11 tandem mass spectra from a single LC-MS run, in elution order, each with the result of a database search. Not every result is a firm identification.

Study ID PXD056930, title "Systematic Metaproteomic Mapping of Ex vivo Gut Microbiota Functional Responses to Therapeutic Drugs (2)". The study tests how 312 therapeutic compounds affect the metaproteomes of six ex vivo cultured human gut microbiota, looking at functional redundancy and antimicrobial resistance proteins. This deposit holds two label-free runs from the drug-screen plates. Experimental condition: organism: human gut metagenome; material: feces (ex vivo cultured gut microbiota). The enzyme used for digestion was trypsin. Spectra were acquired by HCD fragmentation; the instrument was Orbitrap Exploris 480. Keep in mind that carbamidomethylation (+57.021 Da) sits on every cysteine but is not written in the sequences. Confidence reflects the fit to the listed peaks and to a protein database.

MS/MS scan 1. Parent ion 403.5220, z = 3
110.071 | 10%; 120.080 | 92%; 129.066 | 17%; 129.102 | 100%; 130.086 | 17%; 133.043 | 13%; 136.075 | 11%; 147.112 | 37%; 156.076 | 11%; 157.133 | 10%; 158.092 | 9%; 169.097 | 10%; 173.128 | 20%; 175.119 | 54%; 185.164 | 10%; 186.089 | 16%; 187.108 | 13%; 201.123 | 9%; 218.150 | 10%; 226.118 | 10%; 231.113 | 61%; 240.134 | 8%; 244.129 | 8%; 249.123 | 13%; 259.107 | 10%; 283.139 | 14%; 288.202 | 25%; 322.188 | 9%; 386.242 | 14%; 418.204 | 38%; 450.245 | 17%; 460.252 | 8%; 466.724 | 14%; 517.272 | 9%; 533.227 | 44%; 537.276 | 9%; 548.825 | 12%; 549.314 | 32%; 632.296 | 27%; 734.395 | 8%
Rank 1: EFGDKVDGADR
How sure: 99%
PTMs: none
Molecular formula: C50H77N15O20
Bonds covered: 5 of 10
Peak annotations:
120.08  immonium F
175.12  y1
533.23  y5
418.20  y4
632.30  y6
466.72  y9++
249.12  a2
259.11  b2-H2O
158.09  y1-NH3

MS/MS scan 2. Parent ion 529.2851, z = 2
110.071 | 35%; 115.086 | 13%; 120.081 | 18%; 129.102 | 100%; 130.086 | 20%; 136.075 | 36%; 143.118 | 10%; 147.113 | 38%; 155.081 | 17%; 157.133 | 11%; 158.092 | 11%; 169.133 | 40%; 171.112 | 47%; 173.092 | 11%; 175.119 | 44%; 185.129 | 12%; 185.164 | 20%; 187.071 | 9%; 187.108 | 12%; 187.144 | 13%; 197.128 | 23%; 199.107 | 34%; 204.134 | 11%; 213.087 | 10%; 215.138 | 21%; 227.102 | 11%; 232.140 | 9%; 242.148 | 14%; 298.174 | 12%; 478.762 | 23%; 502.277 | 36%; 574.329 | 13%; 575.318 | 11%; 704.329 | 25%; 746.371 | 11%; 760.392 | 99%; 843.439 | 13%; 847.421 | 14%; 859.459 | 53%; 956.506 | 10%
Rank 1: TPVGEQTLGR
How sure: 99%
PTMs: none
Molecular formula: C44H76N14O16
Bonds covered: 6 of 9
Peak annotations:
760.39  y7
859.46  y8
171.11  a2
175.12  y1
199.11  b2
478.76  y9++
574.33  y5
298.17  b3
158.09  y1-NH3
956.51  y9
232.14  y2

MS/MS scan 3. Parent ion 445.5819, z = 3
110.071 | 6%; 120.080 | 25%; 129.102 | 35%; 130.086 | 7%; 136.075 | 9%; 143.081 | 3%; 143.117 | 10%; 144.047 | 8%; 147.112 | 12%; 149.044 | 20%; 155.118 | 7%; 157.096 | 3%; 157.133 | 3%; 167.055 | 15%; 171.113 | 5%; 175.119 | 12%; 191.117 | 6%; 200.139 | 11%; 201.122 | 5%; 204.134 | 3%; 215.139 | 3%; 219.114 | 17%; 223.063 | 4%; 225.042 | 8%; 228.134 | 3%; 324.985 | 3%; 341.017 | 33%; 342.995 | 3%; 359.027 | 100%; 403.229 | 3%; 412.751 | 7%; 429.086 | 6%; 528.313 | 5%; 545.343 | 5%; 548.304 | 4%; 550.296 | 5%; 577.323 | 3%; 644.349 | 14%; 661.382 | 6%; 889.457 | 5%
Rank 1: no peptide assigned

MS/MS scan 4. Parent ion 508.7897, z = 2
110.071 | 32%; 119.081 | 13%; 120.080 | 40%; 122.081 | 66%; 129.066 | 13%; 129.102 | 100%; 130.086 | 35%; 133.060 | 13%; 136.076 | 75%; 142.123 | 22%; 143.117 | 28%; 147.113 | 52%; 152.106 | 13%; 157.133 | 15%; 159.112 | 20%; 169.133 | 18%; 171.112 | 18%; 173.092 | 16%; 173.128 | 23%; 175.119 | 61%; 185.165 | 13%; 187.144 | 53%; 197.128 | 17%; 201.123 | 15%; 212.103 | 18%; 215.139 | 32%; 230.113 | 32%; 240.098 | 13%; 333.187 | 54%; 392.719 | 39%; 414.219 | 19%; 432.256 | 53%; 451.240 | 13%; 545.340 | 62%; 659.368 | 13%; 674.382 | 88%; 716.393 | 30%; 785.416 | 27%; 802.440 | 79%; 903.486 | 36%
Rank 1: LTQELVSAR
How sure: 99%
PTMs: none
Molecular formula: C43H77N13O15
Bonds covered: 7 of 8
Peak annotations:
674.38  y6
802.44  y7
545.34  y5
175.12  y1
333.19  y3
187.14  a2
432.26  y4
392.72  y7-H2O++
903.49  y8
230.11  internal TQ
215.14  b2
785.42  y7-NH3
212.10  internal TQ-H2O
197.13  b2-H2O

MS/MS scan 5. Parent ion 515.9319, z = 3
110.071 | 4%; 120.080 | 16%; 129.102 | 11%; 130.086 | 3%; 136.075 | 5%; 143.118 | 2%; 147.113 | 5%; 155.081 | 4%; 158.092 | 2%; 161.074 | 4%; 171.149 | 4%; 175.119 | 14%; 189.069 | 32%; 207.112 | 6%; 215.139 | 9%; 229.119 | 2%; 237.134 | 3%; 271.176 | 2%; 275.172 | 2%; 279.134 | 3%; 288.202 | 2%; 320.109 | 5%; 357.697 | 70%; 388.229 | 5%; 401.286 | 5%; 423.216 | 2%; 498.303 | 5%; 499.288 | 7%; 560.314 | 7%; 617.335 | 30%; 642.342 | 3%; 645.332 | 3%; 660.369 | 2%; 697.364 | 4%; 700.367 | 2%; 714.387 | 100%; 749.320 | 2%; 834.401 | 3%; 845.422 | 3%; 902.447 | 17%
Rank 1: FDIRPNASQEAAAR
How sure: 90%
PTMs: none
Molecular formula: C65H104N22O22
Bonds covered: 4 of 13
Peak annotations:
120.08  immonium F
175.12  y1
388.23  y4
645.33  y6
642.34  y12++
158.09  y1-NH3

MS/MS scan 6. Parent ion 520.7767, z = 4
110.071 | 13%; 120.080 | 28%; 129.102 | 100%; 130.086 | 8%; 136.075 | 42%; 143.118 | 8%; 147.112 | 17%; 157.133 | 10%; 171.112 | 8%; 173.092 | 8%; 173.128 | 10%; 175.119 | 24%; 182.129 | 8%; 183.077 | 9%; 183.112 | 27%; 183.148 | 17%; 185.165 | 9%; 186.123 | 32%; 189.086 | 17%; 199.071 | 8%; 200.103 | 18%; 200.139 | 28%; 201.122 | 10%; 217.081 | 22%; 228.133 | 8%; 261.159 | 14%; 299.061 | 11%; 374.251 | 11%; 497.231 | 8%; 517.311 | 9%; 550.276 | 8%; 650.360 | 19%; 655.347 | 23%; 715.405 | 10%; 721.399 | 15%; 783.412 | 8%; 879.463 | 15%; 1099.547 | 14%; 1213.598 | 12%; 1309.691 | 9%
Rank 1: QVSEAAGKPLGYGTAEFAKR
How sure: 99%
PTMs: none
Molecular formula: C92H146N26O29
Bonds covered: 10 of 19
Peak annotations:
136.08  immonium Y
186.12  internal GK
120.08  immonium F
200.14  a2
175.12  y1
655.35  y12++
217.08  internal SE
650.36  y5
200.10  internal AAG
189.09  internal SE-CO
721.40  y6
879.46  y8
1099.55  y10
261.16  y4++
374.25  y3
1309.69  y12
228.13  b2
550.28  y10++
497.23  b5-H2O
173.09  internal TA
199.07  internal SE-H2O
143.12  internal LG-CO
783.41  y15++
171.11  internal LG

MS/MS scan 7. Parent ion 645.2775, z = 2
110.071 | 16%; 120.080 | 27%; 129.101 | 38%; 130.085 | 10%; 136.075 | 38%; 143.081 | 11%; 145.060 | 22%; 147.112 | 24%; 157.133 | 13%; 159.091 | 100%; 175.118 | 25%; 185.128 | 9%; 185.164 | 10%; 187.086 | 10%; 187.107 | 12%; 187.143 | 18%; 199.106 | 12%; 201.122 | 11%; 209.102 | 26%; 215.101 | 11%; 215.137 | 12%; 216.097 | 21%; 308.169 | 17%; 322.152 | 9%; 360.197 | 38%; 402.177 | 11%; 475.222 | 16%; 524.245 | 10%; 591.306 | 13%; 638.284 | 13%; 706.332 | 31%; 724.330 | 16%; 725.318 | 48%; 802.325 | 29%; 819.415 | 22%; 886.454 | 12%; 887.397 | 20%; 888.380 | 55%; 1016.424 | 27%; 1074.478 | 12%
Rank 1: SGAWYSYNGER
How sure: 99%
PTMs: none
Molecular formula: C57H76N16O19
Bonds covered: 7 of 10
Peak annotations:
159.09  immonium W
888.38  y7
725.32  y6
136.08  immonium Y
175.12  y1
145.06  b2
216.10  b3
475.22  y4
638.28  y5
402.18  b4

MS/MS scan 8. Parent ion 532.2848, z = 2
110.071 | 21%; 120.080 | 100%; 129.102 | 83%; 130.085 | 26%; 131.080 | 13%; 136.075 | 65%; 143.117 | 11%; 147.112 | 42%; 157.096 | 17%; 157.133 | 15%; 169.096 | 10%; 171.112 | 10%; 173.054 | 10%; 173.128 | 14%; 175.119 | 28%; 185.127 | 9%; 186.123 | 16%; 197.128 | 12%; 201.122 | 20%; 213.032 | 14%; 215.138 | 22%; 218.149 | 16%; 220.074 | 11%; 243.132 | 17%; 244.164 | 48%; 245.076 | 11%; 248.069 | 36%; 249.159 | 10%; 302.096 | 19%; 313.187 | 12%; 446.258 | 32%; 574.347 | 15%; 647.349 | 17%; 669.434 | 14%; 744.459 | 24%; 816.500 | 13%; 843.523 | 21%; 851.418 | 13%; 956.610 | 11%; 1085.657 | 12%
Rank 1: SCFAVAALPK
How sure: 90%
PTMs: only the fixed ones
Molecular formula: C48H78N12O13S
Bonds covered: 3 of 9
Peak annotations:
120.08  immonium F
129.10  y1-H2O
244.16  y2
147.11  y1
248.07  b2
130.09  y1-NH3
816.50  y8
313.19  internal AVAA
220.07  a2

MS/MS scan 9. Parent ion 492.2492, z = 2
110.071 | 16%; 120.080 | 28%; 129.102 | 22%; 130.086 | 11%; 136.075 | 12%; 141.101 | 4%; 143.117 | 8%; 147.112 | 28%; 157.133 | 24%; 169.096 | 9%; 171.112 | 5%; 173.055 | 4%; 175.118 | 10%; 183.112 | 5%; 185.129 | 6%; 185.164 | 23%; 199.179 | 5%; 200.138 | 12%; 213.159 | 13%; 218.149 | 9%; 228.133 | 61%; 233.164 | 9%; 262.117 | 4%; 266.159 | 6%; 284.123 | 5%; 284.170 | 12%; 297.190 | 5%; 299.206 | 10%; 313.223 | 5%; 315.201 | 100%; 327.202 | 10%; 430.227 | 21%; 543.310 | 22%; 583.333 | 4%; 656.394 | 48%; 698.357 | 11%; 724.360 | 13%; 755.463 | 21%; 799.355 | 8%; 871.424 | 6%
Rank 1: DGLDWLHK
How sure: 90%
PTMs: none
Molecular formula: C45H66N12O13
Bonds covered: 5 of 7
Peak annotations:
147.11  y1
129.10  y1-H2O
110.07  immonium H
284.17  y2
698.36  y5
130.09  y1-NH3
266.16  y2-H2O
173.06  b2
583.33  y4

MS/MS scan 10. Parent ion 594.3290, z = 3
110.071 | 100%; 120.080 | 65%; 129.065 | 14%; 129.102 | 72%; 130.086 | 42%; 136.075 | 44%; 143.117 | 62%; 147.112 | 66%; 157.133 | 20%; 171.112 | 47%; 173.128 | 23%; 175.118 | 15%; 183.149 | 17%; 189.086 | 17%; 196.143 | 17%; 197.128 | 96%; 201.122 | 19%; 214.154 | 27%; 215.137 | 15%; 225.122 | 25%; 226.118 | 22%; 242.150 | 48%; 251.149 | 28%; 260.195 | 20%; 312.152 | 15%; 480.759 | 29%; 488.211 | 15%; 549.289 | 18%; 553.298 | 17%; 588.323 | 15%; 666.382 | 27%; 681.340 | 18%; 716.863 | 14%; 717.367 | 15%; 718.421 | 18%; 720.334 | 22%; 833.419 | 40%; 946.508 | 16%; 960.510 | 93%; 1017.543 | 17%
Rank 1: QLDTLLHPQFDAAALK
How sure: 90%
PTMs: none
Molecular formula: C81H129N21O24
Bonds covered: 5 of 15
Peak annotations:
110.07  immonium H
197.13  internal TL-H2O
960.51  y9
129.10  y1-H2O
147.11  y1
120.08  immonium F
242.15  b2
130.09  y1-NH3
480.76  y9++
251.15  internal LH
214.15  a2
666.38  b6-H2O
225.12  b2-NH3
226.12  internal PQ
260.20  y2
681.34  b12-H2O++
549.29  y10++
553.30  b5-H2O
588.32  parent-H2O+++
215.14  internal TL
488.21  internal PQFD
717.37  b13-H2O++ M+1
716.86  b13-H2O++

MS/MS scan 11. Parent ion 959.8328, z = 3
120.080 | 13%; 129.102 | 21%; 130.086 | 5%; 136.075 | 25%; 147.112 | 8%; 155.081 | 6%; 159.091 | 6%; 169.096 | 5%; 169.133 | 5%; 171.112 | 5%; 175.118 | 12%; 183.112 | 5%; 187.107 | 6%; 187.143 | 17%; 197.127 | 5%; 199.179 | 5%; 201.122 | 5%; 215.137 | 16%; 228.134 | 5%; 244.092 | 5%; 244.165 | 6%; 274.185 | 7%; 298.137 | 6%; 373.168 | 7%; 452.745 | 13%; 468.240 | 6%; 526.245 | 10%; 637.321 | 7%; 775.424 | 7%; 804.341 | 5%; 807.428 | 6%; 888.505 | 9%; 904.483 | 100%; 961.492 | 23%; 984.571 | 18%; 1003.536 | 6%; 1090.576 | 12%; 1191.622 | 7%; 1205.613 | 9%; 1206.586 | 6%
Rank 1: TLANETLKIPAELDYDSVPGLSFEVR
How sure: 90%
PTMs: none
Molecular formula: C129H205N31O43
Bonds covered: 10 of 25
Peak annotations:
904.48  y8
136.08  immonium Y
984.57  b9
187.14  a2
215.14  b2
120.08  immonium F
452.75  y8++
175.12  y1
1090.58  y10
526.25  internal PAELD
1205.61  y11
637.32  y5
274.19  y2
807.43  y7
155.08  internal PG
298.14  internal PAE
187.11  internal SV
1003.54  y9
201.12  internal LS
197.13  b2-H2O
244.09  internal NE
183.11  internal LS-H2O
169.10  internal PA
171.11  internal GL